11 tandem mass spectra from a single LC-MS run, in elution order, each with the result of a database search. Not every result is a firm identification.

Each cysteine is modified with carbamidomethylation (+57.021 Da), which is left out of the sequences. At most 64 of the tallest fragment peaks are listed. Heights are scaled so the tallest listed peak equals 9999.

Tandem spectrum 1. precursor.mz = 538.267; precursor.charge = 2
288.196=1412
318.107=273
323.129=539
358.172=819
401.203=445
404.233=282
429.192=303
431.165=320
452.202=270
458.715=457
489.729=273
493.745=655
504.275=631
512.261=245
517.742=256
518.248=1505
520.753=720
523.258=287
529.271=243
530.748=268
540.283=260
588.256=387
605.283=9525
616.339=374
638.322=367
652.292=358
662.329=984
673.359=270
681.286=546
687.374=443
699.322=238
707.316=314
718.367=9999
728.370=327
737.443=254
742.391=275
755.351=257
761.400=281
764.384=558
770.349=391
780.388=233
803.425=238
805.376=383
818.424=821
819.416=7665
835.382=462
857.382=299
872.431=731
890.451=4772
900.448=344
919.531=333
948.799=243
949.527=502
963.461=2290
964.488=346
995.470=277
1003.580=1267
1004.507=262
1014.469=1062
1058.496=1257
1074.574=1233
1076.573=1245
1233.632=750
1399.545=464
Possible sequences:
1) ANATISDDIR, near certain
Mods: none; Share of listed intensity explained: 60%; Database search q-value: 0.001; Protein: chitin synthase (PDIGIT_LOCUS7116, A0A9W4UFI5); Neutral mass: 1074.519 Da
Explained peaks: y2 288.196; b4 358.172; y7-H2O^2 401.203; y9-H2O^2 493.745; y4 518.248; p-H2O^2 529.271; y5-NH3 588.256; y5 605.283; y6 718.367; y7 819.416; y8-H2O 872.431; y8 890.451; y9 1004.507

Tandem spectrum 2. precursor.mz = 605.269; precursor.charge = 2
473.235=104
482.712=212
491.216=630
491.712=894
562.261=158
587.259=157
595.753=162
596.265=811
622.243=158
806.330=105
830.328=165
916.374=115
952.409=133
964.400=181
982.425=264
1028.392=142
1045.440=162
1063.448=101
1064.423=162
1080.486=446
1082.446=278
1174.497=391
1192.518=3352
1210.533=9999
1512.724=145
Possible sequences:
1) EVPAVVAESQK with an iron(III) ion in place of three protons (+52.911 Da) (unlocalised), toss-up
Neutral mass: 1208.523 Da
Explained peaks: y9^2 491.216; p-H2O^2 596.265; b8-H2O 830.328; y9-NH3 964.400; b10 1063.448; y10 1080.486

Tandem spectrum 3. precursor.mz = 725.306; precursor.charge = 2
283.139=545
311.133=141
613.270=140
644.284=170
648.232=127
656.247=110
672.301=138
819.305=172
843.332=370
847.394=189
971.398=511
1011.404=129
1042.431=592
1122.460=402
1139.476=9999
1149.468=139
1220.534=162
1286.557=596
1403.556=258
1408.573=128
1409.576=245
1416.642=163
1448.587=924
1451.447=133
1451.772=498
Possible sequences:
1) YFPAQDDEYSSK, very likely
Mods: none; Share of listed intensity explained: 78%; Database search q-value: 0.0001; Protein: PCI domain-containing protein (PDIGIT_LOCUS8033, A0A9W4UEI1); Neutral mass: 1448.597 Da
Explained peaks: a2 283.139; b2 311.133; int(PAQDDE) 656.247; y7 843.332; y8 971.398; y9 1042.431; y10-NH3 1122.460; y10 1139.476; y11 1286.557

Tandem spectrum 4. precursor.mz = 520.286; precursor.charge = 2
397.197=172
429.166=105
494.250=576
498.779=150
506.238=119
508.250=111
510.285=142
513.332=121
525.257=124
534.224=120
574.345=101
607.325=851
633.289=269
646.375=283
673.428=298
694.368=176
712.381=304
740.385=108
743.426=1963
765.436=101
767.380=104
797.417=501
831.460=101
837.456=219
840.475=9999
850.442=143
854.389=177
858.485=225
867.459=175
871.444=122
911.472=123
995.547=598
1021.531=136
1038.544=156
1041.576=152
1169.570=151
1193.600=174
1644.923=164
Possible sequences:
1) AQPPALDISK, long shot
Neutral mass: 1038.557 Da
Explained peaks: y6 646.375; y7 743.426; y8 840.475

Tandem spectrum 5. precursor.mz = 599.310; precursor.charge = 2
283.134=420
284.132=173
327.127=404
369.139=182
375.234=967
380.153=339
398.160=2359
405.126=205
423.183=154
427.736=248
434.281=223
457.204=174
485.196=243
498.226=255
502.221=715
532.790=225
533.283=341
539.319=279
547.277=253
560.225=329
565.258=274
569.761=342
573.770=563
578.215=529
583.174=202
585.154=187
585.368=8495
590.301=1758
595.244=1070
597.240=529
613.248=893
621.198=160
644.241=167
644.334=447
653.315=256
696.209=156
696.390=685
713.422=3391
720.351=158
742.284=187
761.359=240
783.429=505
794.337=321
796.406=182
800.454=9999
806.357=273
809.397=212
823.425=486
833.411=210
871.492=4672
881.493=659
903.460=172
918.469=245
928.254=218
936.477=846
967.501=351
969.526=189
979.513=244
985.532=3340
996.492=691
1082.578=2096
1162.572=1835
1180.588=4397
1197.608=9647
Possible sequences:
1) DPNASQPLLSR, near certain
Mods: none; Share of listed intensity explained: 75%; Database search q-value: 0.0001; Protein: Dolichyl-diphosphooligosaccharide--protein glycosyltransferase subunit 1 (PDIGIT_LOCUS8393, A0A9W4XKU4); Neutral mass: 1196.605 Da
Explained peaks: b3 327.127; y3 375.234; b4-H2O 380.153; b4 398.160; y8-NH3^2 427.736; b5 485.196; int(PNASQ) 498.226; y10-H2O^2 532.790; y10-NH3^2 533.283; y5 585.368; p-H2O^2 590.301; b6-H2O 595.244; b6 613.248; y6-NH3 696.390; y6 713.422; y7-NH3 783.429; y7 800.454; b8-NH3 806.357; y8 871.492; b9-H2O 918.469; b9 936.477; y9 985.532; y10 1082.578; p 1197.608

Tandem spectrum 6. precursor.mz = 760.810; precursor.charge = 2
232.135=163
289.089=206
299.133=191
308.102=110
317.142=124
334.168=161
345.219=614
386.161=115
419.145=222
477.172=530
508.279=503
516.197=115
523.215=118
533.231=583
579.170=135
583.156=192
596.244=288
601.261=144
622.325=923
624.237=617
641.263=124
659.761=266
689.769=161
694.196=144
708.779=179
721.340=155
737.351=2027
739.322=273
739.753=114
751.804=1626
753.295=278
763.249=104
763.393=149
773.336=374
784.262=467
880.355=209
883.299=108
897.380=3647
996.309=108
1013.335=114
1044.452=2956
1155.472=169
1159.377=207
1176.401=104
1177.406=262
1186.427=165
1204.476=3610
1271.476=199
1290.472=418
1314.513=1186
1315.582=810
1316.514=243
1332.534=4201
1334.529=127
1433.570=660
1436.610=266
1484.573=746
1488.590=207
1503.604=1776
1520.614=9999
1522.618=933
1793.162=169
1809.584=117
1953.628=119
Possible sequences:
1) STQCFCDNYLGR, near certain
Mods: only the fixed ones; Share of listed intensity explained: 77%; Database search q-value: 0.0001; Protein: WSC domain-containing protein (PDIGIT_LOCUS10898, A0A9W4UP33); Neutral mass: 1519.605 Da
Explained peaks: y2 232.135; b3-H2O 299.133; int(CF) 308.102; b3 317.142; y3 345.219; b4 477.172; y4 508.279; int(CFCD) 583.156; a5 596.244; y5 622.325; b5 624.237; y11-NH3^2 708.779; y6 737.351; p-H2O^2 751.804; b6 784.262; y7-NH3 880.355; y7 897.380; b8-NH3 996.309; b8 1013.335; y8 1044.452; b9-NH3 1159.377; b9 1176.401; y9 1204.476; b10-H2O 1271.476; y10-H2O 1314.513; y10 1332.534; y11 1433.570; p 1520.614

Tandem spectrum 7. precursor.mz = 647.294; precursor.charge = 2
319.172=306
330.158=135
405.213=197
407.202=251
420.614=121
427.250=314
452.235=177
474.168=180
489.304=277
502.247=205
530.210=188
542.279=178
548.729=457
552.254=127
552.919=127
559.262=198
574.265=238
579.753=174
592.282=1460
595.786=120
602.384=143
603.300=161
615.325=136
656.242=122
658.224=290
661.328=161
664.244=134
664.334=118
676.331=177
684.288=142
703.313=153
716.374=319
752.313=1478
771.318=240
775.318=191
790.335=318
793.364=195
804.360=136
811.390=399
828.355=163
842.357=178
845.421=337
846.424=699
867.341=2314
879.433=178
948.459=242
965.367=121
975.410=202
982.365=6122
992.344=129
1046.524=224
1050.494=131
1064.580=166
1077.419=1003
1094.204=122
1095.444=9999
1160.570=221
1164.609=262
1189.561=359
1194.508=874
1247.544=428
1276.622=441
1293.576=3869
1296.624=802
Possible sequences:
1) VVLDDCWSSGR, near certain
Mods: only the fixed ones; Share of listed intensity explained: 68%; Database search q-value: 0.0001; Protein: Alpha-galactosidase (PDIGIT_LOCUS11921, A0A9W4UPK4); Neutral mass: 1292.573 Da
Explained peaks: y3 319.172; b4 427.250; b5 542.279; y5-H2O 574.265; y5 592.282; y6 752.313; y7 867.341; b8 975.410; y8 982.365; y9 1095.444; y10 1194.508; p 1293.576

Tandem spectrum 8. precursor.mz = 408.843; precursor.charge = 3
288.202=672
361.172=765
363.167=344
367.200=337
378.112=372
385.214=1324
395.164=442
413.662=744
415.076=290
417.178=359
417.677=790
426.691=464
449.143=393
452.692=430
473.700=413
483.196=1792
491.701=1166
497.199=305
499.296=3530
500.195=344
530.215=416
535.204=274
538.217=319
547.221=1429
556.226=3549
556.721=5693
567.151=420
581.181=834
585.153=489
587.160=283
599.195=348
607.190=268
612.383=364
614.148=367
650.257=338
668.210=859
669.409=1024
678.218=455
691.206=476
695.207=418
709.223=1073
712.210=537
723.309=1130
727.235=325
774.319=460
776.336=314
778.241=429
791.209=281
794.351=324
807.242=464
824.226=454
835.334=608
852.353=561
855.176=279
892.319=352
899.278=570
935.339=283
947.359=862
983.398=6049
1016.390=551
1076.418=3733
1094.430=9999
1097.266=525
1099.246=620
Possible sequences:
1) LEMEGLPNLR and an iron(III) ion in place of three protons (+52.911 Da), position not fixed by the fragments, very likely
Protein: Uncharacterized protein (PDIGIT_LOCUS11428, A0A9W4XRT3); Neutral mass: 1223.507 Da
Explained peaks: y2 288.202; y3-NH3 385.214; y7-H2O^2 417.178; y7-NH3^2 417.677; y8-NH3^2 483.196; y8^2 491.701; y4 499.296; y9-H2O^2 547.221; y9^2 556.226; y5 612.383; y6 669.409; y9-NH3 1094.430

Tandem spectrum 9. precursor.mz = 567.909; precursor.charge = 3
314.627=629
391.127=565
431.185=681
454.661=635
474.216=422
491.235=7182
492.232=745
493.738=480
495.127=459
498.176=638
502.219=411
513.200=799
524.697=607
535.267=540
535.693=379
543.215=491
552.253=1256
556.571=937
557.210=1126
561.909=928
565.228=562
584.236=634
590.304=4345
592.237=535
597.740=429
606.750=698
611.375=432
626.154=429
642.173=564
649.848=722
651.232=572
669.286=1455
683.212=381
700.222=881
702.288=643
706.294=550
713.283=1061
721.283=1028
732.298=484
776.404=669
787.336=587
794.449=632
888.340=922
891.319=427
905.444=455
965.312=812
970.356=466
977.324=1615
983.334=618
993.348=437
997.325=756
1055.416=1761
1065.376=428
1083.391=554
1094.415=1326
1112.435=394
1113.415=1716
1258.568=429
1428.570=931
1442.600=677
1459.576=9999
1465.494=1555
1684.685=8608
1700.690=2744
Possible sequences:
1) EIFEQPESVVNAMR plus an iron(III) ion in place of three protons (+52.911 Da), site not determined, toss-up
Neutral mass: 1700.705 Da
Explained peaks: y4 491.235; y5 590.304; y10^2 592.237; y12-H2O^2 721.283; y7 776.404; y9 1055.416; y12 1459.576

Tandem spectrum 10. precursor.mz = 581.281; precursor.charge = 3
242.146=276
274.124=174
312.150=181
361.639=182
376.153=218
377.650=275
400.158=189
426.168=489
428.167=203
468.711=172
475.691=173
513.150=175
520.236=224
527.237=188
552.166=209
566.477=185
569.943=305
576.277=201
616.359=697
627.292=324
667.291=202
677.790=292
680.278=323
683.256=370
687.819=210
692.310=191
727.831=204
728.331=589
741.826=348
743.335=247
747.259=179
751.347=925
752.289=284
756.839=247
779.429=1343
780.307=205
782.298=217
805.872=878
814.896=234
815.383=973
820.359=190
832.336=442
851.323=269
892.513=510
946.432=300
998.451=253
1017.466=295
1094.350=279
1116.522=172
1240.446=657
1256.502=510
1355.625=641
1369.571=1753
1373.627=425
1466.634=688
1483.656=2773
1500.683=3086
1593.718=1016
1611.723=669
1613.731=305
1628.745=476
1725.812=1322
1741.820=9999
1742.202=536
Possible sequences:
1) LQQEQVALYENLIK with an iron(III) ion in place of three protons (+52.911 Da) (unlocalised), very likely
Protein: Importin N-terminal domain-containing protein (PDIGIT_LOCUS13461, A0A9W4USR1); Neutral mass: 1740.821 Da
Explained peaks: b2 242.146; int(LYEN) 520.236; b4 552.166; y5 616.359; y6 779.429; y13-H2O^2 805.872; y7 892.513; y11-NH3 1355.625; b11 1369.571; y12-NH3 1483.656; y12 1500.683; y13-NH3 1611.723; y13 1628.745; p 1741.820

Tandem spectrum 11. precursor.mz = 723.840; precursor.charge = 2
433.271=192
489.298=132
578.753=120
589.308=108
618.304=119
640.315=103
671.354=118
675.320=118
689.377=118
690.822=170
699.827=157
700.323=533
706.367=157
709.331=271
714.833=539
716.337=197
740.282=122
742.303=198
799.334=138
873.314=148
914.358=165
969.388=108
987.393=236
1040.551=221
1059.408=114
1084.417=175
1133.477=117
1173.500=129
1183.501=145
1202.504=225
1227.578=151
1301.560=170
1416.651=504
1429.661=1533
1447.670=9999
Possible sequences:
1) SLLFLDSEGSVVK with an iron(III) ion in place of three protons (+52.911 Da); the site is not settled, toss-up
Neutral mass: 1445.665 Da
Explained peaks: y5 489.298; b6 689.377; p-H2O^2 714.833; y7-H2O 740.282; y8 873.314; y9-NH3 969.388; b10-H2O 1084.417; y10 1133.477; b11-H2O 1183.501

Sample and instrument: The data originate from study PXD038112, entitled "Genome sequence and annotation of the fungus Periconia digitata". Material from Periconia digitata was analysed. Conditions of this sample: strain: Y3 (CNCM I-4278); material: mycelium. Enzyme: trypsin. Analysis was carried out on timsTOF Pro.